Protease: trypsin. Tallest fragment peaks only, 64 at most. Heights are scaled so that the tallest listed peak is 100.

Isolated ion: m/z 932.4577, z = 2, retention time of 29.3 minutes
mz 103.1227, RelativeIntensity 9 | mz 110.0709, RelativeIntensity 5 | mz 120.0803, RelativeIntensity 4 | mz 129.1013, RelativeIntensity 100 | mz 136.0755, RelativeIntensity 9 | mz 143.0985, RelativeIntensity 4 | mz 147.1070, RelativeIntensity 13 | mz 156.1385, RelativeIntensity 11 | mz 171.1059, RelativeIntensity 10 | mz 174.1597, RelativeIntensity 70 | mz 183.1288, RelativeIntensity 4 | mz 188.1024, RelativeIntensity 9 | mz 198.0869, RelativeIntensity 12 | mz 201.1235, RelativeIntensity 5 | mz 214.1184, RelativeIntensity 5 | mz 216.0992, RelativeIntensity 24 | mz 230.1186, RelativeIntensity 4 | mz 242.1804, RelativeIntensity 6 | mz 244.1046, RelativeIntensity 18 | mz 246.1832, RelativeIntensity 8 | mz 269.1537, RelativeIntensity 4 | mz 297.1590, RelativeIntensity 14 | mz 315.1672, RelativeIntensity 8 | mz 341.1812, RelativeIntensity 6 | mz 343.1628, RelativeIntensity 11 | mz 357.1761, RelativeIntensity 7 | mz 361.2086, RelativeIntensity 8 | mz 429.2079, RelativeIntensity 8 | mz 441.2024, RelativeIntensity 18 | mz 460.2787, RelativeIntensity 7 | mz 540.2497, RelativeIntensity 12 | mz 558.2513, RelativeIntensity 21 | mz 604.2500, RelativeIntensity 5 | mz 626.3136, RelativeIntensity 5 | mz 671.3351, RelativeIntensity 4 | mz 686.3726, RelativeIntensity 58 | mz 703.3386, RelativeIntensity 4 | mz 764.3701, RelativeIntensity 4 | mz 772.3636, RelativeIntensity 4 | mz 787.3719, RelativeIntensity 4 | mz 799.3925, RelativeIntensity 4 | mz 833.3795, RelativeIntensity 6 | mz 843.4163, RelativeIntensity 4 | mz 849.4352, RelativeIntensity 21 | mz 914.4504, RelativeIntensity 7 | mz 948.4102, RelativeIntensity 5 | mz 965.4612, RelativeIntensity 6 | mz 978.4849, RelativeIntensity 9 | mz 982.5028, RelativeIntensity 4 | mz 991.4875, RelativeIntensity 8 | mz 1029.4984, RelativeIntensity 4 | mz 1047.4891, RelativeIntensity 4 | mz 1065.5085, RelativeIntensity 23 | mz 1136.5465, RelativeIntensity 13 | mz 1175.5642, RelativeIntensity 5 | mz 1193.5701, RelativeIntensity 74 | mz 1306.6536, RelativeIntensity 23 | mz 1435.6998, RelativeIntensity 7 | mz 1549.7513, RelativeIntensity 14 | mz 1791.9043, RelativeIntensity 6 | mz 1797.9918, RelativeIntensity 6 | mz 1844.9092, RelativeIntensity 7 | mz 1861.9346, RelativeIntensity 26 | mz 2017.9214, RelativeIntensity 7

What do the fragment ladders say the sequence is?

Converting the precursor at m/z 932.4577 (2+) to neutral mass gives 1862.901 Da.

y series, read from the C-terminus, beginning at water plus a proton (19.018):
y2 246.1832: +227.1654 = a mass that would fit K + V
y3 361.2086: +115.0254 = D
y4 460.2787: +99.0701 = V
y6 686.3726: +226.0939 = a mass that would fit E + P
y7 849.4352: +163.0626 = Y
y8 978.4849: +129.0497 = E
y9 1065.5085: +87.0236 = S
y10 1136.5465: +71.0380 = A
y11 1193.5701: +57.0236 = G
y12 1306.6536: +113.0835 = L/I
y13 1435.6998: +129.0462 = E
y14 1549.7513: +114.0515 = N
Mass difference, last y ion to MH+: 314.16 = a mass that would fit K + W, or Q + W

The b ladder begins at 1.007 (a proton) and is read from the N-terminus:
b2 216.0992: +215.0919 = a mass that would fit N + T, or Q + S
b3 315.1672: +99.0680 = V
b4 429.2079: +114.0407 = N
b5 558.2513: +129.0434 = E
b6 671.3351: +113.0838 = L/I
b ion 799.3925: +128.0574 = a mass that would fit Q, or A + G

Sequence with mass gaps: <gap 215.0919>VNELGASEY<gap 226.0939>VD<gap 227.1654>. L is written for L/I.

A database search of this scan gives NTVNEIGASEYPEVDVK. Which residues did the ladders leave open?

215.0919 Da is NT, whose residues add up to 215.091.
226.0939 Da is PE, whose residues add up to 226.095.
227.1654 Da is VK, whose residues add up to 227.163.
Peptide mass: 1862.890 Da (calculated).

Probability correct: 90%
Identified fragments: 246.1832: y2 | 361.2086: y3 | 460.2787: y4 | 686.3726: y6 | 849.4352: y7 | 978.4849: y8 | 1065.5085: y9 | 1136.5465: y10 | 1193.5701: y11 | 1306.6536: y12 | 1435.6998: y13 | 1549.7513: y14 | 216.0992: b2 | 315.1672: b3 | 429.2079: b4 | 558.2513: b5 | 671.3351: b6 | 799.3925: b8 | 129.1013: y1-H2O | 1047.4891: y9-H2O | 1175.5642: y11-H2O | 198.0869: b2-H2O | 297.1590: b3-H2O | 540.2497: b5-H2O | 188.1024: a2 | 201.1235: TV internal | 214.1184: VN internal | 343.1628: VNE internal | 357.1761: NEI internal | 136.0755: immonium Y